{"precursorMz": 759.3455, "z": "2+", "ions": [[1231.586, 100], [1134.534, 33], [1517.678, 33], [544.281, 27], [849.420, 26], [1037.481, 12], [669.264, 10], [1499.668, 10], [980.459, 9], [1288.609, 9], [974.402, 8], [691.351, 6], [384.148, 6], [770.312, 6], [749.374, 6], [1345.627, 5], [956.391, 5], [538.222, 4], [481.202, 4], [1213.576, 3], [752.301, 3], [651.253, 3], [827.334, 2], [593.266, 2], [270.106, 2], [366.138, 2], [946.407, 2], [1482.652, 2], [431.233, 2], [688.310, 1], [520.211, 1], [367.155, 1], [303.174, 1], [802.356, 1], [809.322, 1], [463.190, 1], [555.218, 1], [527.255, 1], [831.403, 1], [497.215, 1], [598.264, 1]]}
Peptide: GDGGPPGMTGFP(ox)GAAGR
Confidence in the match: 99%
Mods: oxidation on P12
Molecular formula: C63H96N20O22S
Calculated monoisotopic mass: 1516.6729 Da
Source protein: Collagen alpha-2(I) chain (Col1a2, Q01149)
Protein positions: 784-800
Order not shown by the fragments: G1-D2, G13-A14, A15-R17
Peak assignments:
303.174 → y3
366.138 → b5-18
384.148 → b5
431.233 → y5
463.190 → b6-18
481.202 → b6
520.211 → b7-18
527.255 → y6-17
538.222 → b7
544.281 → y6
651.253 → b8-18
669.264 → b8
691.351 → y7
752.301 → b9-18
770.312 → b9
809.322 → b10-18
827.334 → b10
831.403 → y9-18
849.420 → y9
946.407 → a11
956.391 → b11-18
974.402 → b11
980.459 → y10
1037.481 → y11
1134.534 → y12
1213.576 → y13-18
1231.586 → y13
1288.609 → y14
1345.627 → y15
1517.678 → prec

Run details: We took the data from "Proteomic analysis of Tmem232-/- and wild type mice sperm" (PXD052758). Sample: Mus musculus. Peptides were produced with trypsin as the protease. Instrument of acquisition: timsTOF Pro. Charge deconvolution was applied to those fragments whose charge was readable.